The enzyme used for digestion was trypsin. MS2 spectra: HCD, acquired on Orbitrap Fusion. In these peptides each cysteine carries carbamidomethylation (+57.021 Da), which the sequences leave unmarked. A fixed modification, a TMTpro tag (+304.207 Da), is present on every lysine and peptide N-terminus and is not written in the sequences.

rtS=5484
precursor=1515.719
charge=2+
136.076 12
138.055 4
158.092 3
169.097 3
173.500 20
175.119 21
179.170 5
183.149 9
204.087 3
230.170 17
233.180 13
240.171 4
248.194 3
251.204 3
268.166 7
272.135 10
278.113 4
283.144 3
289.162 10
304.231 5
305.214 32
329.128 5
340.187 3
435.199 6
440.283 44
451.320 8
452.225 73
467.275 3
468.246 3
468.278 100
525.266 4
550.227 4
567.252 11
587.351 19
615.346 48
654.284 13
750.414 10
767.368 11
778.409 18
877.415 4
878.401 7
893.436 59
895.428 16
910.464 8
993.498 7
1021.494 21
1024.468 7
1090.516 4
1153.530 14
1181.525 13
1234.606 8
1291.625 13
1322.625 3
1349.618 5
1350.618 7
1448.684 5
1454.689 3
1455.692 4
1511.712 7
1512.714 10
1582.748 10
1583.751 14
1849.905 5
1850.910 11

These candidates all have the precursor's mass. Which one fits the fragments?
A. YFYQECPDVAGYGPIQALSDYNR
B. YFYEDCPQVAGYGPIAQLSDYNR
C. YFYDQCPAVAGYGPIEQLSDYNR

Choice C (YFYDQCPAVAGYGPIEQLSDYNR).

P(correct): 0.99
Annotation: 175.119 [y1] | 289.162 [y2] | 452.225 [y3] | 567.252 [y4] | 654.284 [y5] | 767.368 [y6] | 895.428 [y7] | 1024.468 [y8] | 1234.606 [y10] | 1291.625 [y11] | 1454.689 [y12] | 1511.712 [y13] | 1582.748 [y14] | 1849.905 [y17] | 468.278 [b1] | 615.346 [b2] | 778.409 [b3] | 893.436 [b4] | 1021.494 [b5] | 1181.525 [b6] | 1349.618 [b8] | 1448.684 [b9] | 158.092 [y1-17] | 272.135 [y2-17] | 435.199 [y3-17] | 550.227 [y4-17] | 877.415 [y7-18] | 878.401 [y7-17] | 440.283 [a1] | 587.351 [a2] | 750.414 [a3] | 993.498 [a5] | 1153.530 [a6] | 169.097 [int(PA)] | 268.166 [int(PAV)] | 278.113 [int(YN)] | 329.128 [int(CPA)] | 340.187 [int(PIE)] | 468.246 [int(PIEQ)] | 136.076 [immonium Y] | 305.214 [intact tag] | 1350.618 [b8+i] | 1455.692 [y12+i] | 1512.714 [y13+i] | 1583.751 [y14+i] | 1850.910 [y17+i]